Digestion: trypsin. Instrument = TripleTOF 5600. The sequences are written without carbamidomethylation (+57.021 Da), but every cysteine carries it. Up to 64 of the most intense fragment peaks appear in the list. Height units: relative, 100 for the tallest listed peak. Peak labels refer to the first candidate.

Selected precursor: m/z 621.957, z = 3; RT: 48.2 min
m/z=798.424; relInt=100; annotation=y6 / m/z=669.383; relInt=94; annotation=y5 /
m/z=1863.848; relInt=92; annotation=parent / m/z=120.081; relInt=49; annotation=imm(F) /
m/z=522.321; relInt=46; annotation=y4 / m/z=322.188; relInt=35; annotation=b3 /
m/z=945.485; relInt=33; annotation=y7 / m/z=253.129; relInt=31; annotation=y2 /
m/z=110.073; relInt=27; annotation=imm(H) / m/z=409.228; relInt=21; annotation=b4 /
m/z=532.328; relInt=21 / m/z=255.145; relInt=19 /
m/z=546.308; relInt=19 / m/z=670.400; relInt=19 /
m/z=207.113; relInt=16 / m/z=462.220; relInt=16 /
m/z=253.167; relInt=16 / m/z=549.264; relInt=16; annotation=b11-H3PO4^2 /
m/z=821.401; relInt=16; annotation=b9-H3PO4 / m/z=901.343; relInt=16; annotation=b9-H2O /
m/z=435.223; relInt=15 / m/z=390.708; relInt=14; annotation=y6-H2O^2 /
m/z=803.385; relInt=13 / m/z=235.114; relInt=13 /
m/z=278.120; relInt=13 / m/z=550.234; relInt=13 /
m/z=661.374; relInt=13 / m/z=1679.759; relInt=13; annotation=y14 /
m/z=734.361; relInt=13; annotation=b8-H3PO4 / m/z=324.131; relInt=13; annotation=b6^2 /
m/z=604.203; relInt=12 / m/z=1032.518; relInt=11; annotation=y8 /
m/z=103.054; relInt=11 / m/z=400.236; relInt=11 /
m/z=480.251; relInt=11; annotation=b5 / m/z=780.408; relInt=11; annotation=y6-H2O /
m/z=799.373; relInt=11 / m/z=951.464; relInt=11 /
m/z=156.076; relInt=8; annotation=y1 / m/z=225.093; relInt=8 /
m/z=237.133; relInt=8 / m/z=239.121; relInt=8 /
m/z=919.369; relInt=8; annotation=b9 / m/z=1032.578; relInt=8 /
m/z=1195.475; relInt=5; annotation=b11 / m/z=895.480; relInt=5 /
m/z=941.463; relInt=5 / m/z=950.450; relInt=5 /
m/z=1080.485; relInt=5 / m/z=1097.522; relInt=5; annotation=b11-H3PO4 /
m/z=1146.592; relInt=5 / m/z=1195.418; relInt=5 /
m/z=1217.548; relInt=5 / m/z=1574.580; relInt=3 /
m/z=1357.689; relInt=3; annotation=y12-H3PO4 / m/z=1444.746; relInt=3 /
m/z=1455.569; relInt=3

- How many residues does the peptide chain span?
  16 amino acid residues.

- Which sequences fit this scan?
    LAHSAS(ph)ANSFEFLRPH: 85%
  LAHS(ph)ASANSFEFLRPH: 10%